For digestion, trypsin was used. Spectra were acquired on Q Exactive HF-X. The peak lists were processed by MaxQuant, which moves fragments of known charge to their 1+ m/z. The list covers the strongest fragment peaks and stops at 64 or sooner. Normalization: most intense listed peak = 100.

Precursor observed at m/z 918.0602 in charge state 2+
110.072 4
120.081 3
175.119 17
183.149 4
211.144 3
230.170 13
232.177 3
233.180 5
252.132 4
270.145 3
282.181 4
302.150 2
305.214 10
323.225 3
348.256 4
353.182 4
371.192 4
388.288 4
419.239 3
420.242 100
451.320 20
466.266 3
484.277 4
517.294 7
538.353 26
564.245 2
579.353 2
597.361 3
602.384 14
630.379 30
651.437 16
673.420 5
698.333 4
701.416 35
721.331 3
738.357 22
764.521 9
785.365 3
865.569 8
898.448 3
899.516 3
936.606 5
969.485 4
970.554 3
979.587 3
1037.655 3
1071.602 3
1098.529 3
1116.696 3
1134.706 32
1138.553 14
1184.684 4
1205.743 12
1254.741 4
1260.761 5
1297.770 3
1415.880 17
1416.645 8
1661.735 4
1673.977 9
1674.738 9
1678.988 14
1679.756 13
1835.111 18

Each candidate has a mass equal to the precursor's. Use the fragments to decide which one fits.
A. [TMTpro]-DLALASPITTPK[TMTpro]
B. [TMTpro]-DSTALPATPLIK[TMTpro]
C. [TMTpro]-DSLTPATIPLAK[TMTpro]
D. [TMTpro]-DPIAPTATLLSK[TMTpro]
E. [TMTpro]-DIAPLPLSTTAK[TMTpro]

Best fit: D
Matched b and y ions stand at 3 for A, 3 for B, 3 for C, 19 for D and 5 for E.

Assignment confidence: almost certain
Annotated peaks:
420.24 → b1
701.42 → b4
1134.71 → y8
630.38 → b3
538.35 → y2
451.32 → y1
1835.11 → parent
1415.88 → y11
651.44 → y3
602.38 → a3
1205.74 → y9
305.21 → cleaved tag
764.52 → y4
865.57 → y5
517.29 → b2
936.61 → y6
673.42 → a4
252.13 → int. APT-18
183.15 → int. PI-28
484.28 → int. PTATL
371.19 → int. PTAT
282.18 → int. PIA
1184.68 → b9
597.36 → int. PTATLL
1071.60 → b8
1116.70 → y8-18
1297.77 → b10
211.14 → int. PI
899.52 → b6
1037.66 → y7
270.15 → int. APT
970.55 → b7